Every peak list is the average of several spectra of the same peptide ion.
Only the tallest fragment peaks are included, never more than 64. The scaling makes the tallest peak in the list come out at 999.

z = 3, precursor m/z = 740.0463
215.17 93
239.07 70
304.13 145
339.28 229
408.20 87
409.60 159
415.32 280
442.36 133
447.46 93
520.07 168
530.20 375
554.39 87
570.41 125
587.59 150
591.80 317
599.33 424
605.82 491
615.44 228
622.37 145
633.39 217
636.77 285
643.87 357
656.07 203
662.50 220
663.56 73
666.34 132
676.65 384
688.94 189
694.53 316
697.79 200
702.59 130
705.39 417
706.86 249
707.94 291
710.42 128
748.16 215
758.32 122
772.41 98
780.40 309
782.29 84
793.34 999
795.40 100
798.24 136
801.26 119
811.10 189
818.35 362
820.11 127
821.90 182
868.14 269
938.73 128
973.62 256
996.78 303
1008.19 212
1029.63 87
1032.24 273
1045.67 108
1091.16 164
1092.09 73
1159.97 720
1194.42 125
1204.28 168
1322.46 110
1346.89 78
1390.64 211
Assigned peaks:
793.34 → b(13)++
605.82 → b(10)++
705.39 → b(5)-H2O
780.40 → y(7)
662.50 → y(12)-H2O++
633.39 → y(6)
442.36 → b(2)
666.34 → b(4)
938.73 → y(18)++
1194.42 → y(11)
215.17 → y(2)-NH3
447.46 → y(8)++ or y(5)
Suggested sequence: [+229.1629]-LVHSGGPFGEN[+0.9840]IFWGSAGR
Chance of being right: 0.99
Mods: a TMT 6/10/11-plex tag on the N-terminus and deamidation on N11
Chemical formula: C99[13C]4H149N26[15N]O28
Monoisotopic mass: 2217.1170 Da
Matched intensity: 24%
Backbone bonds with an ion: 7 of 18

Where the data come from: The material is from Zea mays. Fragmentation was done with CID. The fragment scans are low resolution (about ±0.5 m/z).